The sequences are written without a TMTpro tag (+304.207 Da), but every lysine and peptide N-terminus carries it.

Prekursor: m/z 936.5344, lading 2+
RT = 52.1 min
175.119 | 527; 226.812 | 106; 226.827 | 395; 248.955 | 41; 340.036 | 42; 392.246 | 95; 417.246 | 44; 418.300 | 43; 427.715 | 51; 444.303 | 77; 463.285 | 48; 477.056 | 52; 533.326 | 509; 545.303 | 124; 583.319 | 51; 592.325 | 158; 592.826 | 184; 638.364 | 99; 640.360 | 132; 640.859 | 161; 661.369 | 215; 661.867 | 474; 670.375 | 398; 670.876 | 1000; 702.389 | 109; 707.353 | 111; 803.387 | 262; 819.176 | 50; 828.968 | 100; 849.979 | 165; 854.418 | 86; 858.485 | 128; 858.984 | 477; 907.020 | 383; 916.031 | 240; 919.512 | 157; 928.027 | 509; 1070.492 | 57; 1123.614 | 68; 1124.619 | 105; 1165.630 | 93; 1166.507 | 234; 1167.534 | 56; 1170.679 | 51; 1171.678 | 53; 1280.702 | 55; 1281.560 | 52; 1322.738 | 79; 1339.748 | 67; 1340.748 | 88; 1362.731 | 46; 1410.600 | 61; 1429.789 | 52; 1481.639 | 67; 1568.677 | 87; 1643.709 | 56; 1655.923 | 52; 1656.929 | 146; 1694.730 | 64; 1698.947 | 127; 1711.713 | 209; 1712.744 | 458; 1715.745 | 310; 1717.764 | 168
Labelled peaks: 175.119 = y_1 +R, 444.303 = y_3 +IR, 702.389 = y_5 +EE, 1339.748 = y_11, 670.375 = y_11 2+, 418.300 = b_1 +L, 533.326 = b_2 +D, 1170.679 = b_8, 661.369 = y_11-H2O 2+, 661.867 = y_11-NH3 2+, 928.027 = p-NH3 2+, 638.364 = internal PVIGRD, 1171.678 = b_8 iso1, 1340.748 = y_11 iso1
Suggested sequence: LDPVIGRDEEIRR
ID confidence: 90%
Formula: C74[13C]7H139N23[15N]2O25 | Calculated mass: 1871.0549 Da | Precursor mass error: -0.4 ppm | Observed mass: 1871.054 Da | Order taken from the database: P3-D8, I11-R12

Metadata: The digesting enzyme was trypsin. Spectra from Orbitrap Fusion Lumos.